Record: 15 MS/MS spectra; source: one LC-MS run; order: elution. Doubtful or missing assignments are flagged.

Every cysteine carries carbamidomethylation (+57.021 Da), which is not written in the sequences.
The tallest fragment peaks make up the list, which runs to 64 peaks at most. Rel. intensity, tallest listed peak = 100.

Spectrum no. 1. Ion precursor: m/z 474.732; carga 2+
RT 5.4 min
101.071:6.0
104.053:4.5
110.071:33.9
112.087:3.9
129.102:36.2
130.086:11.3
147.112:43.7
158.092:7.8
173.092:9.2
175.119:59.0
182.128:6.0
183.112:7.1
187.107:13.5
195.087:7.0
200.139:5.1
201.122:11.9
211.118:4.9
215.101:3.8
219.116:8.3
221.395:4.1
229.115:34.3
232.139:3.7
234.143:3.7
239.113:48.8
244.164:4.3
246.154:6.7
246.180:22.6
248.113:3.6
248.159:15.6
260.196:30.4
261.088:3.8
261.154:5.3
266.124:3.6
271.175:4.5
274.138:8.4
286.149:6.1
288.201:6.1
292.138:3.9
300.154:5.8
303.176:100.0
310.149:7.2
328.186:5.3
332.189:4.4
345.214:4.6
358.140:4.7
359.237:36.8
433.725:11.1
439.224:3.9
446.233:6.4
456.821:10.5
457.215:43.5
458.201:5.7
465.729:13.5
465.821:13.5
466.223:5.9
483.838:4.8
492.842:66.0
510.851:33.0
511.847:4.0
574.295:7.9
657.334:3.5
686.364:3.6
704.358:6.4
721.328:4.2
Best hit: QVM[+15.9949]QAAER
Confidence: probable, 90%
Formula: C37H65N13O14S | Explained intensity: 15%
Marked peaks: {"y(1)": 175.119, "parent-H2O^2": 465.729, "y(5)": 574.295, "y(1)-NH3": 158.092, "y(4)": 446.233, "y(2)-H2O": 286.149, "a(1)": 101.071, "parent-NH3^2": 466.223, "a(2)": 200.139, "b(3)-NH3": 358.140, "immonium M": 104.053, "y(6)": 721.328, "immonium R-NH3": 112.087, "y(6)-CH4SO": 657.334}

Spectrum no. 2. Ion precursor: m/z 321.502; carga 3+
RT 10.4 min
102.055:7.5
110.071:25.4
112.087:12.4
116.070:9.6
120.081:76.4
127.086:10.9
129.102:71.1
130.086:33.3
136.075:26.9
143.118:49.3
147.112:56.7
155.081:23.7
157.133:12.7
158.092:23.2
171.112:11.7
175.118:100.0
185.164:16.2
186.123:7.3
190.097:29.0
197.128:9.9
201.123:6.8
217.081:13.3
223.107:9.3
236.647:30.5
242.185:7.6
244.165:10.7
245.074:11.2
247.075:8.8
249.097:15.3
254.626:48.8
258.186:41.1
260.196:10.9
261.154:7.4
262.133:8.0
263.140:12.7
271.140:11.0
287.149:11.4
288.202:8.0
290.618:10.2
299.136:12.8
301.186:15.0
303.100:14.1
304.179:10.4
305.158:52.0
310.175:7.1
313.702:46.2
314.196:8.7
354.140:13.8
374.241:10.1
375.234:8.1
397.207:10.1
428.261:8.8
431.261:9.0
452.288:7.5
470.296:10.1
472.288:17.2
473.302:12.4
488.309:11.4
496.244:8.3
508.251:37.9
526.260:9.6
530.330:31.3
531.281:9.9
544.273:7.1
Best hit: SEHVLSYK
Confidence: probable, 90%
Formula: C43H67N11O14 | Explained intensity: 21%
Marked peaks: {"y(1)-H2O": 129.102, "y(1)": 147.112, "y(1)-NH3": 130.086, "immonium Y": 136.075, "immonium H": 110.071, "b(3)": 354.140, "b(2)": 217.081, "y(3)": 397.207, "immonium E": 102.055, "y(2)": 310.175}

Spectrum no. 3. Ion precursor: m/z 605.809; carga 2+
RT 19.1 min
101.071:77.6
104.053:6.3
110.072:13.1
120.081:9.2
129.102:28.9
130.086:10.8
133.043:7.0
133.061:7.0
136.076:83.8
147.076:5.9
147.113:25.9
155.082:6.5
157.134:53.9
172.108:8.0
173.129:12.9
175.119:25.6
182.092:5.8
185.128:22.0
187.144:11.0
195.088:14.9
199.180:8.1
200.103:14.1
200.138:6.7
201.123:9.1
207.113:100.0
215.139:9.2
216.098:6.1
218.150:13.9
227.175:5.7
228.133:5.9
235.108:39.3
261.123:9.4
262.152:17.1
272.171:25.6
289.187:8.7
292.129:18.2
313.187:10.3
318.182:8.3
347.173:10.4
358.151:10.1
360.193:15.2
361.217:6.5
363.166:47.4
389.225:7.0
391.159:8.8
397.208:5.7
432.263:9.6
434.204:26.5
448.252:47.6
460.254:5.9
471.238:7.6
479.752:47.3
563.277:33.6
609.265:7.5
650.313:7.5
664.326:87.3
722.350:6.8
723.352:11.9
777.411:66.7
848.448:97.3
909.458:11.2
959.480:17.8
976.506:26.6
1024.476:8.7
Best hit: AYQALTDSVSR
Confidence: secure, 99%
Formula: C51H83N15O19 | Explained intensity: 72%
Marked peaks: {"a(2)": 207.113, "y(8)": 848.448, "y(6)": 664.326, "immonium Y": 136.076, "immonium Q": 101.071, "y(7)": 777.411, "internal-AL-CO": 157.134, "y(4)": 448.252, "b(3)": 363.166, "y(9)-H2O^2": 479.752, "b(2)": 235.108, "y(5)": 563.277, "y(9)": 976.506, "b(4)": 434.204, "y(1)": 175.119, "internal-AL": 185.128, "internal-YQ": 292.129, "y(9)-NH3": 959.480, "y(2)": 262.152, "internal-QA": 200.103, "internal-LT-CO": 187.144, "internal-QAL": 313.187, "internal-LT": 215.139, "internal-QA-CO": 172.108, "y(3)": 361.217}

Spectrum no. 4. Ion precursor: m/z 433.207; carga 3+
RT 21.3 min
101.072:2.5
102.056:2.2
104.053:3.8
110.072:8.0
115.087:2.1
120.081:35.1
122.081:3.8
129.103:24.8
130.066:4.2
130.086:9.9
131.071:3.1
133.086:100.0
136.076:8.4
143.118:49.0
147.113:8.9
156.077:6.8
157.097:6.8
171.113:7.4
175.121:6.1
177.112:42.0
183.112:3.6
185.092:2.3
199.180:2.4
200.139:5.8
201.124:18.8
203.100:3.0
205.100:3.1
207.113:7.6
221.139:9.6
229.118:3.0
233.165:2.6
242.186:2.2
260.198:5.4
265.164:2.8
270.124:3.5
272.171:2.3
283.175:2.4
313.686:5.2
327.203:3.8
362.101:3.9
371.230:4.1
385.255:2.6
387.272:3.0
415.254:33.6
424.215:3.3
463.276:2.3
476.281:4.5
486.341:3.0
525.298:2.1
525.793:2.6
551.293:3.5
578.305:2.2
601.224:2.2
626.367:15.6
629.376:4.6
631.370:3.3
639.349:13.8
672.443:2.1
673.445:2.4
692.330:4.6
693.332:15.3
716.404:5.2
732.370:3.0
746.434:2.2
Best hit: TTESFAEHFTK
Confidence: uncertain, 55%
Marked peaks: {"immonium F": 120.081, "y(1)-H2O": 129.103, "y(1)-NH3": 130.086, "y(1)": 147.113, "immonium H": 110.072, "y(6)": 732.370, "b(2)": 203.100, "b(2)-H2O": 185.092, "immonium E": 102.056}

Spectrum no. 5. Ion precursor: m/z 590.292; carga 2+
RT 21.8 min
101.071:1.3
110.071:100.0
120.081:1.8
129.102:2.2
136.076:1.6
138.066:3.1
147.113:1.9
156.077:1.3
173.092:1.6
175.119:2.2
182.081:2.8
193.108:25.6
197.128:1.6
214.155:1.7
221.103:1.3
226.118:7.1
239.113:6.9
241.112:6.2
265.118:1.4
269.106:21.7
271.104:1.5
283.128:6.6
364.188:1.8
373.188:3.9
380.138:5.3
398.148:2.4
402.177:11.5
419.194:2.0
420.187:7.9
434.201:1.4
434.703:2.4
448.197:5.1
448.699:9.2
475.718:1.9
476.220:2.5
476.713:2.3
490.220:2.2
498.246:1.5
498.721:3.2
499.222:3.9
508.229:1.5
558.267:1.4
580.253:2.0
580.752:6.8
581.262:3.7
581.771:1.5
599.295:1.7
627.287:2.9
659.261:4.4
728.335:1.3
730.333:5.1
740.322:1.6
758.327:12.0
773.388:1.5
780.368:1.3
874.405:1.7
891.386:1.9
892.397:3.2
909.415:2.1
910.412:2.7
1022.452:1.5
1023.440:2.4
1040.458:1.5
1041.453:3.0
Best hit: QLTPM[+15.9949]DLAM[+15.9949]K
Confidence: uncertain, 60%
Marked peaks: {"y(1)-H2O": 129.102, "y(7)^2": 419.194, "y(1)": 147.113, "a(2)": 214.155, "y(6)": 740.322, "parent-NH3^2": 581.771, "y(7)-CH4SO": 773.388, "a(1)": 101.071}

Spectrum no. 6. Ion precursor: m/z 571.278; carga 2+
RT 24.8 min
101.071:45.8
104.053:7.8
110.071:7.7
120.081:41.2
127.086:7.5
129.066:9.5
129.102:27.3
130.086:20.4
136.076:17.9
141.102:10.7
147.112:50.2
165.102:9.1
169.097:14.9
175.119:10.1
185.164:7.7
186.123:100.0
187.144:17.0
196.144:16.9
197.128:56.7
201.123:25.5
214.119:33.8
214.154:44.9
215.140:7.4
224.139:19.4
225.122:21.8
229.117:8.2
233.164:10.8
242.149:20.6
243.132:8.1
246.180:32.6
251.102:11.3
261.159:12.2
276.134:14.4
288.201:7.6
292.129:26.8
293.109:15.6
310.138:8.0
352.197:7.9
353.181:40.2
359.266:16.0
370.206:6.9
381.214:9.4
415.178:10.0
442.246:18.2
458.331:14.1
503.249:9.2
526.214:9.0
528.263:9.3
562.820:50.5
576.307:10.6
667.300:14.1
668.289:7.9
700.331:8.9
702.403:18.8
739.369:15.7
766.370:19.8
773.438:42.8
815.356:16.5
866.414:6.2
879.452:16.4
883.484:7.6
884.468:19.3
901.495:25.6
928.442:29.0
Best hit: NVIDSMTYAK
Confidence: probable, 90%
Formula: C49H80N12O17S | Explained intensity: 27%
Marked peaks: {"a(2)": 186.123, "y(1)": 147.112, "b(2)": 214.119, "y(8)": 928.442, "y(1)-H2O": 129.102, "y(2)-NH3": 201.123, "y(1)-NH3": 130.086, "immonium Y": 136.076, "y(7)": 815.356, "y(3)": 381.214, "y(6)": 700.331, "immonium M": 104.053}
Probable co-eluting peptide: QLQAEDVIVK, 2+, precursor 571.83. Ions: b(2) 242.149, y(2) 246.180, y(3) 359.266, b(3) 370.206, y(4) 458.331, y(6) 702.403, y(7) 773.438, y(8) 901.495

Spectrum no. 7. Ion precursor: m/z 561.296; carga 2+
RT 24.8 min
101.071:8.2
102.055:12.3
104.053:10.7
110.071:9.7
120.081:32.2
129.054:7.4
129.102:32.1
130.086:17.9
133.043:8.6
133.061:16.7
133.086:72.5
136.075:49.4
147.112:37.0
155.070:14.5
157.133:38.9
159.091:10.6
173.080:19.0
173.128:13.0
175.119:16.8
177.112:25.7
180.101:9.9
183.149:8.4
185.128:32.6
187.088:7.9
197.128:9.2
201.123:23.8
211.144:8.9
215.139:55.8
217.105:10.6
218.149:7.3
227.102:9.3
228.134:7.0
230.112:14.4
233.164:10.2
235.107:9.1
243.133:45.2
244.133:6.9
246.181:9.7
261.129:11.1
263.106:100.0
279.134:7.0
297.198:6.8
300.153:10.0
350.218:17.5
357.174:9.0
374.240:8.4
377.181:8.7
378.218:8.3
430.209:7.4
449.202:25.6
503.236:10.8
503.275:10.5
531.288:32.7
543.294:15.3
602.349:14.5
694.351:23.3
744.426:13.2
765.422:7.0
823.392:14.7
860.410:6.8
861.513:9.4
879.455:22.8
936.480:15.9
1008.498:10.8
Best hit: IENYVENLK
Confidence: secure, 99%
Formula: C50H80N12O17 | Explained intensity: 28%
Marked peaks: {"a(2)": 215.139, "immonium Y": 136.075, "b(2)": 243.133, "y(1)": 147.112, "y(1)-H2O": 129.102, "y(7)": 879.455, "y(1)-NH3": 130.086, "y(5)": 602.349, "immonium E": 102.055, "y(8)": 1008.498, "b(3)": 357.174, "internal-NYV": 377.181, "y(3)": 374.240}

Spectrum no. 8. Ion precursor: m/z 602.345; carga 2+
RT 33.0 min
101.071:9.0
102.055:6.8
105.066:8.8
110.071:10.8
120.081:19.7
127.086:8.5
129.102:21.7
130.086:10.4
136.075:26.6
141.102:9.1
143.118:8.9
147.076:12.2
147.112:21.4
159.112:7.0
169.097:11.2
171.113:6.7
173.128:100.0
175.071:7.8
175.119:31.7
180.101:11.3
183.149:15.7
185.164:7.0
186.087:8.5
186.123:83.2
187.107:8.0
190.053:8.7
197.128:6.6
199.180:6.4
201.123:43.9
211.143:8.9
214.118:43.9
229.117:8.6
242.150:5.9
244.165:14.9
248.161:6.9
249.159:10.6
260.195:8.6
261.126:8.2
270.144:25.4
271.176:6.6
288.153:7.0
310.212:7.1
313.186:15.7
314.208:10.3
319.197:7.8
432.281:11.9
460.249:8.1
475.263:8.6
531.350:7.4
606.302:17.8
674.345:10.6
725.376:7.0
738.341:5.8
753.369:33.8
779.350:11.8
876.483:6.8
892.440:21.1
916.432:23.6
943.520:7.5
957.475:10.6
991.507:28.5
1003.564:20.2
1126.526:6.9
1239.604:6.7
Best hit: TVEETLVLATK
Confidence: secure, 99%
Formula: C53H94N12O19 | Explained intensity: 27%
Marked peaks: {"a(2)": 173.128, "b(2)": 201.123, "y(1)-H2O": 129.102, "y(1)": 147.112, "y(9)": 1003.564, "y(4)": 432.281, "y(1)-NH3": 130.086, "y(6)-NH3^2": 314.208, "y(3)": 319.197, "y(5)": 531.350, "y(2)": 248.161, "immonium E": 102.055}

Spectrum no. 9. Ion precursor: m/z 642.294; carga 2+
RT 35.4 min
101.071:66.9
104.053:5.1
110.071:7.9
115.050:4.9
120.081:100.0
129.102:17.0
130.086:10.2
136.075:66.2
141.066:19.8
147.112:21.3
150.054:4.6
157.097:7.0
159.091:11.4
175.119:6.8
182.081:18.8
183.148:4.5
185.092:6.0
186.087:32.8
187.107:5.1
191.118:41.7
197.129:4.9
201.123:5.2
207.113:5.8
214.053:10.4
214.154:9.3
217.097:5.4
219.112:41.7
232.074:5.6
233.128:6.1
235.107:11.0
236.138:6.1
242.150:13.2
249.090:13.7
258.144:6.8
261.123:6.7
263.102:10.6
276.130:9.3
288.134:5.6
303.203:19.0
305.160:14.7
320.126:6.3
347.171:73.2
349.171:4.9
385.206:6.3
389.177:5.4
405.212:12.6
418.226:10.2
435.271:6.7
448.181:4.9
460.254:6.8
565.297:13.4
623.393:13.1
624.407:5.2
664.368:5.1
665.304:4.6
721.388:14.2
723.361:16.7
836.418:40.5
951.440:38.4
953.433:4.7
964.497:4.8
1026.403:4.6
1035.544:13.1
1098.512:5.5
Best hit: GGAFDDGVFDGVK
Confidence: probable, 90%
Formula: C57H82N14O20 | Explained intensity: 35%
Marked peaks: {"immonium F": 120.081, "y(8)": 836.418, "y(9)": 951.440, "b(3)": 186.087, "y(1)": 147.112, "y(3)": 303.203, "y(1)-H2O": 129.102, "y(7)": 721.388, "y(5)": 565.297, "y(4)": 418.226, "y(1)-NH3": 130.086, "internal-FDG": 320.126, "y(10)": 1098.512, "y(6)": 664.368, "b(2)": 115.050, "b(5)": 448.181}

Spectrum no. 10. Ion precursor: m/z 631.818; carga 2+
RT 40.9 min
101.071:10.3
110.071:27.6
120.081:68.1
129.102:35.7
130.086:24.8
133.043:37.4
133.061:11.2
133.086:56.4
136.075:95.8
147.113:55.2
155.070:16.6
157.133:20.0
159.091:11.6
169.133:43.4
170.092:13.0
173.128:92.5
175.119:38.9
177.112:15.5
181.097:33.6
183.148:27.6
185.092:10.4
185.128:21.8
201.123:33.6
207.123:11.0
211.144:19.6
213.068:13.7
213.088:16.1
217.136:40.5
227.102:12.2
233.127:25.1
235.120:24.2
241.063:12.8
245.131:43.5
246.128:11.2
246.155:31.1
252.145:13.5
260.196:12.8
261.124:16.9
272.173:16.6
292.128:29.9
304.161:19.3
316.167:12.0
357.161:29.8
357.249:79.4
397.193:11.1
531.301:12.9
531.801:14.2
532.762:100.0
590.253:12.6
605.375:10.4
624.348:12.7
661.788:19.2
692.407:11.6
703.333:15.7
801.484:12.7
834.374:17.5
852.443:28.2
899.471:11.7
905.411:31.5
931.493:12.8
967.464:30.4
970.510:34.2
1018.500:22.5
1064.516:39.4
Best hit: LMIAMLNGDER
Confidence: probable, 90%
Formula: C52H91N15O17S2 | Explained intensity: 14%
Marked peaks: {"b(2)": 245.131, "a(2)": 217.136, "y(1)": 175.119, "y(8)": 905.411, "y(9)": 1018.500, "y(2)": 304.161, "y(7)": 834.374, "y(6)": 703.333, "y(5)": 590.253}

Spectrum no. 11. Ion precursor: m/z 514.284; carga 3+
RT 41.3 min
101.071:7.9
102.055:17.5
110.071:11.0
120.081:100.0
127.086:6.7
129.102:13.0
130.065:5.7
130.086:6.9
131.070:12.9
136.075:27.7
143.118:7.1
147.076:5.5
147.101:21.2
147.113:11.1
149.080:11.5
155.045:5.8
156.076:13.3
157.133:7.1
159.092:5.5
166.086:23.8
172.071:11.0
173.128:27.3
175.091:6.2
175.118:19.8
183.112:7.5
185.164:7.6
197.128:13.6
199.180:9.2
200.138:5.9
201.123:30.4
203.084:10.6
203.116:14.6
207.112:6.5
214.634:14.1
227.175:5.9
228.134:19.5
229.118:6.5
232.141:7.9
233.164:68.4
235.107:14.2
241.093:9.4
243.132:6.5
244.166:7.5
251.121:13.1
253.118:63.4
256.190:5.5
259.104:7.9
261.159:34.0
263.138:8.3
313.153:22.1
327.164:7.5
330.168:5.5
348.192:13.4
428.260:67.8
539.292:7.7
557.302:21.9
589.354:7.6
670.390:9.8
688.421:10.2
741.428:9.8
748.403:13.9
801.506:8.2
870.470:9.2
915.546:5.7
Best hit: GNSIVTVEALEPVGR
Confidence: secure, 99%
Formula: C66H113N19O23 | Explained intensity: 22%
Marked peaks: {"y(4)": 428.260, "y(5)": 557.302, "y(1)": 175.118, "immonium E": 102.055, "y(4)^2": 214.634, "b(2)": 172.071, "y(6)": 670.390, "y(7)": 741.428, "b(3)-H2O": 241.093, "y(8)": 870.470, "y(2)": 232.141, "b(3)": 259.104, "y(5)-H2O": 539.292, "b(2)-NH3": 155.045, "internal-TVE": 330.168}
Probable co-eluting peptide: INIVTEIVK, 2+, precursor 514.82. Ions: y(1) 147.113, b(2) 228.134, y(5) 589.354, y(6) 688.421, y(7) 801.506, y(8) 915.546

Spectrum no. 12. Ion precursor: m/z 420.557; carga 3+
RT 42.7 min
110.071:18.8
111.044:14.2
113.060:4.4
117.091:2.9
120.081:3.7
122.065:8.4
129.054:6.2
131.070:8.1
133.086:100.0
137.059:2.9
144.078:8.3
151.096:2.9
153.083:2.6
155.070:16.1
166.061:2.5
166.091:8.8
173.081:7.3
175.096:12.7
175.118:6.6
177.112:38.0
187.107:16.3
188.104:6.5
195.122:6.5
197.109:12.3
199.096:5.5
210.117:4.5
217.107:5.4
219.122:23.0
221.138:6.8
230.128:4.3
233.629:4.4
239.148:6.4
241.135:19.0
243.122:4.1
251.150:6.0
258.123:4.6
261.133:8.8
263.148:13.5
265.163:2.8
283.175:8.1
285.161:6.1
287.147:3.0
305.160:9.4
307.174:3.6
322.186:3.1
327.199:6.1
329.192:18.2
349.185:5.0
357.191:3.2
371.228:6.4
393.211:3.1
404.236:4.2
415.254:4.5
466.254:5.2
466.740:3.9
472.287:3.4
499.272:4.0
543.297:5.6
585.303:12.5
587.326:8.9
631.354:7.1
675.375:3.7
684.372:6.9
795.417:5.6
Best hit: DVLHMQTIFR
Confidence: probable, 90%
Formula: C56H90N16O15S | Explained intensity: 12%
Marked peaks: {"immonium H": 110.071, "a(2)": 187.107, "y(2)-NH3": 305.160, "y(1)": 175.118, "y(6)": 795.417, "y(7)^2": 466.740, "immonium F": 120.081, "y(2)": 322.186, "y(2)-NH3^2": 153.083}

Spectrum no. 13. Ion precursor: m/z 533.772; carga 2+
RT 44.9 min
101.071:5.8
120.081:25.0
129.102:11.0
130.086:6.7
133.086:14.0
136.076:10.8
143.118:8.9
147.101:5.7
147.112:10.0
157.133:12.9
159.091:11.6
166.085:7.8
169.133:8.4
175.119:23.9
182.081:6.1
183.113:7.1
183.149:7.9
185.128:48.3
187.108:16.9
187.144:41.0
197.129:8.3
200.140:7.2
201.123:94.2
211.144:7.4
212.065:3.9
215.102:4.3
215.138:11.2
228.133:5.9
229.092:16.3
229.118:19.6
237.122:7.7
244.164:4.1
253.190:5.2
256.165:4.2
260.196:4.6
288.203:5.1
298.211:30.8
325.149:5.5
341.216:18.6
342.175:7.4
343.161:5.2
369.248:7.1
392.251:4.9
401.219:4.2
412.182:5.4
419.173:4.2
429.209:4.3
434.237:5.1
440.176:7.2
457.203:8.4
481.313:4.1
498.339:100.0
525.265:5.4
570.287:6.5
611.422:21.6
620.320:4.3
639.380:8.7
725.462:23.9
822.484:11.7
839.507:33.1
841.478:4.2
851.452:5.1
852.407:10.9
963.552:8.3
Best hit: TITMWWTK
Confidence: probable, 90%
Formula: C51H75N11O12S | Explained intensity: 15%
Marked peaks: {"a(2)": 187.144, "immonium W": 159.091, "b(2)": 215.138, "y(1)-H2O": 129.102, "y(6)": 852.407, "y(1)": 147.112, "b(2)-H2O": 197.129, "y(1)-NH3": 130.086, "parent-NH3^2": 525.265, "y(3)": 434.237, "y(4)": 620.320, "b(4)-H2O": 429.209}
Probable co-eluting peptide: DLNNLPLLR, 2+, precursor 534.32. Ions: y(1) 175.119, b(2) 229.118, y(2) 288.203, b(3) 343.161, b(4) 457.203, y(4) 498.339, b(5) 570.287, y(5) 611.422, y(6) 725.462, y(7) 839.507

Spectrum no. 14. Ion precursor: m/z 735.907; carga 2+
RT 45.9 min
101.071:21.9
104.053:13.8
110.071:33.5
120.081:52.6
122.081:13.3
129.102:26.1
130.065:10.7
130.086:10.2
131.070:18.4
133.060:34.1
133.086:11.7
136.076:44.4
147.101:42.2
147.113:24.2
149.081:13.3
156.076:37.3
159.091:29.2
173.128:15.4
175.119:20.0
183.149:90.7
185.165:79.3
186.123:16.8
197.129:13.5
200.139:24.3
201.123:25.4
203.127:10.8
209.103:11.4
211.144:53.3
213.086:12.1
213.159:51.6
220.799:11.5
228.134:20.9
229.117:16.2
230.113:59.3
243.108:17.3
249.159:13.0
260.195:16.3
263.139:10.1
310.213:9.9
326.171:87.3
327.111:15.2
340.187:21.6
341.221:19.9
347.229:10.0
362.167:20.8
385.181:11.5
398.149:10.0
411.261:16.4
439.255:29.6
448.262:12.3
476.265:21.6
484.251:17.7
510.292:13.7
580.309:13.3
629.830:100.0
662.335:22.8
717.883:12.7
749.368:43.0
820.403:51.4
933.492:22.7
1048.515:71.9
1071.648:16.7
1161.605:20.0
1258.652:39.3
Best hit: VLPLDLASGEESLK
Confidence: secure, 99%
Formula: C65H111N15O23 | Explained intensity: 41%
Marked peaks: {"y(12)^2": 629.830, "internal-PLD": 326.171, "a(2)": 185.165, "y(10)": 1048.515, "b(2)": 213.159, "y(8)": 820.403, "y(7)": 749.368, "y(12)": 1258.652, "internal-LPLD": 439.255, "y(1)-H2O": 129.102, "y(1)": 147.113, "y(6)": 662.335, "y(9)": 933.492, "y(11)": 1161.605, "y(2)": 260.195, "internal-PLDLA": 510.292, "y(1)-NH3": 130.086, "y(3)": 347.229, "b(3)": 310.213}

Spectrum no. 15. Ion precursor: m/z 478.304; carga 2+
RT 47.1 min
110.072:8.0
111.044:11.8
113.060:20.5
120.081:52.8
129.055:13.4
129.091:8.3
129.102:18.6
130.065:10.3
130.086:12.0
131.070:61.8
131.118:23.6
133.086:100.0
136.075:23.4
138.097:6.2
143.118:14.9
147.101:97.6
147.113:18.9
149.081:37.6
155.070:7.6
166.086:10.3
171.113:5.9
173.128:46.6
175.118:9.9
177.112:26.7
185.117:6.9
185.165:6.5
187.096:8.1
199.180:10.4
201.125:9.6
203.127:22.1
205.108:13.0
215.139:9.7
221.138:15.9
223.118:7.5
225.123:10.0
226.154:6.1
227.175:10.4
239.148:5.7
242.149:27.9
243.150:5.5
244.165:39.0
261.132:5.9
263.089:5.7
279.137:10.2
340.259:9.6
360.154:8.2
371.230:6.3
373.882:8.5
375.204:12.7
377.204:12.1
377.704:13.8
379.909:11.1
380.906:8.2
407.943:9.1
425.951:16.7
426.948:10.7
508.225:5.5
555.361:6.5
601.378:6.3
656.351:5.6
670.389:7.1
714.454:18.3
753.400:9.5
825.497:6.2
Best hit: LQLLLMPK
Confidence: probable, 90%
Formula: C45H82N10O10S | Explained intensity: 16%
Marked peaks: {"y(2)": 244.165, "b(2)": 242.149, "y(1)": 147.113, "y(1)-H2O": 129.102, "y(6)": 714.454, "y(3)": 375.204, "y(1)-NH3": 130.086, "b(2)-NH3": 225.123, "y(5)": 601.378, "y(7)-NH3": 825.497, "y(2)-H2O": 226.154}

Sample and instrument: Taxon: Arabidopsis thaliana. Experimental condition: material: anthers; time: flower stage 12-15; genotype: QQS overexpression (35S:QQS-GFP); extract: anti-GFP immunoprecipitation. Cleaved with trypsin. Spectra were acquired by HCD fragmentation; the instrument was LTQ.